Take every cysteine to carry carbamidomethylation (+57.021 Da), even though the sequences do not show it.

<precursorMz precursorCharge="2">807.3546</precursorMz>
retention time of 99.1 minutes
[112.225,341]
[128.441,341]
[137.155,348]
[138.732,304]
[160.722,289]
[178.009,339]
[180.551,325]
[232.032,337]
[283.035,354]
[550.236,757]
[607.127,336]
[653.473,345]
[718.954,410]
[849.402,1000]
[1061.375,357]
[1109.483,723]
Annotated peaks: y(7) 849.402, y(5) 550.236, y(9) 1109.483
Proposed sequence: SSSSGVMEWIGSACR
How sure: 0.60
Runners-up: none close

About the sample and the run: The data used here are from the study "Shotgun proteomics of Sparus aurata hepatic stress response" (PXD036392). The sample was taken from Sparus aurata. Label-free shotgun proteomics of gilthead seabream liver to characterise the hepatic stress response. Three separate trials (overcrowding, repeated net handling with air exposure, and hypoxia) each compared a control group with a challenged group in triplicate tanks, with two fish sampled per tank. Conditions of this sample: material: liver; trial: net handling; time: 45 days. Peptides were produced with trypsin as the protease. Mass spectrometer used: Q Exactive.